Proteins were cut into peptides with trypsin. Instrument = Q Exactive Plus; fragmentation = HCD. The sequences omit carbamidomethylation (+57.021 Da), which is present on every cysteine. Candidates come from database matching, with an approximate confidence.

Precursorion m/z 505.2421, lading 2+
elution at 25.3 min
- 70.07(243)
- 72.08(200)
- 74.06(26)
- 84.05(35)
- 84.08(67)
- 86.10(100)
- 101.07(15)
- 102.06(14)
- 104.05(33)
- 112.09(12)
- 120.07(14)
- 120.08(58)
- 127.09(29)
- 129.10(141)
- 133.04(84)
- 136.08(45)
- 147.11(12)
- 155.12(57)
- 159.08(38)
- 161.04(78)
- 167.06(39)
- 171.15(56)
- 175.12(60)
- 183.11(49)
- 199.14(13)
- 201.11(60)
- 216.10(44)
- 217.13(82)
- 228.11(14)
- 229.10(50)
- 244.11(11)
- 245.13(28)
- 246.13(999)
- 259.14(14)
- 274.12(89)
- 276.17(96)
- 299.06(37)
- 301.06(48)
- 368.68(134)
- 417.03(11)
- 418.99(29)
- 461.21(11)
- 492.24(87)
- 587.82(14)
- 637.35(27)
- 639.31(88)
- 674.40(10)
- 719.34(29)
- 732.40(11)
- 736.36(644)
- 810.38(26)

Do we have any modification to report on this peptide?
No, nothing to report.

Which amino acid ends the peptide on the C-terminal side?
Arginine, R.

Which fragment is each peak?
mz,ion
175.12,y1
276.17,y2
492.24,y4
639.31,y5
736.36,y6
368.68,y6^2
274.12,b2
259.14,y2-NH3
719.34,y6-NH3
133.04,a1
246.13,a2
217.13,int. PF-CO
245.13,int. PF
461.21,int. PFSE
70.07,imm P
74.06,imm T
84.05,imm E-H2O
86.10,imm L/I
102.06,imm E
112.09,imm R-NH3
120.08,imm F

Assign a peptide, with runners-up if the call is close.
CIPFSETR
How sure: very high
Competing matches: none found